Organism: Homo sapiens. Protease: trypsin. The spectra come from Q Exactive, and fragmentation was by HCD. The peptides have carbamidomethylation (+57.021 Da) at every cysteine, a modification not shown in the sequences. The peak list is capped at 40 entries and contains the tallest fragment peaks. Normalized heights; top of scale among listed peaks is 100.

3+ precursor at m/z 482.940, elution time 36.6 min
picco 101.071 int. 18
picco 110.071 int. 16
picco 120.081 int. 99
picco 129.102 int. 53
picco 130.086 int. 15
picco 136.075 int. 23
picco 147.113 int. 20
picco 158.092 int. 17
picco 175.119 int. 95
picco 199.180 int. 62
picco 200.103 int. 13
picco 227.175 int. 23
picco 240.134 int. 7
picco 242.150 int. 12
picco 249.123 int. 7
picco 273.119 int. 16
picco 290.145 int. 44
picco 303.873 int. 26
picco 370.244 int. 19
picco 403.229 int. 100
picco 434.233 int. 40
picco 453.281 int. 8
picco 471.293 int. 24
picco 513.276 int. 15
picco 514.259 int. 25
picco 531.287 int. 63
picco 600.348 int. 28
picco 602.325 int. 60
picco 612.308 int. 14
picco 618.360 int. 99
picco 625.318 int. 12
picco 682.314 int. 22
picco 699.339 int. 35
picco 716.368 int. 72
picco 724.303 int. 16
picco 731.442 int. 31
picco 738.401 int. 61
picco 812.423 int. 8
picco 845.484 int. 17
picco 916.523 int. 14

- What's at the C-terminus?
  Arginine, symbol R.

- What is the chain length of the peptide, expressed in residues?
  It contains 12 residues.

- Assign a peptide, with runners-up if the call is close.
  KQITFLNAQIDR, probability 99%

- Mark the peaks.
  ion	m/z
y1	175.12
y2	290.15
y3	403.23
y4	531.29
y5	602.33
y6	716.37
b3	370.24
b4	471.29
b5	618.36
b6	731.44
b7	845.48
b8	916.52
y1-NH3	158.09
y2-NH3	273.12
y4-H2O	513.28
y4-NH3	514.26
y6-NH3	699.34
y7-NH3	812.42
b2-NH3	240.13
b2-H2O++	120.08
b4-H2O	453.28
b5-H2O	600.35
internal-AQ	200.10
internal-QI	242.15
internal-TF	249.12
immonium Q	101.07

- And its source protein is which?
  Regulator of G-protein signaling 6 (RGS6, P49758), residues 263 to 274.

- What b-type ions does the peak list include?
  b3, b4, b5, b6, b7 and b8.

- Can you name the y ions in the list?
  y1, y2, y3, y4, y5 and y6.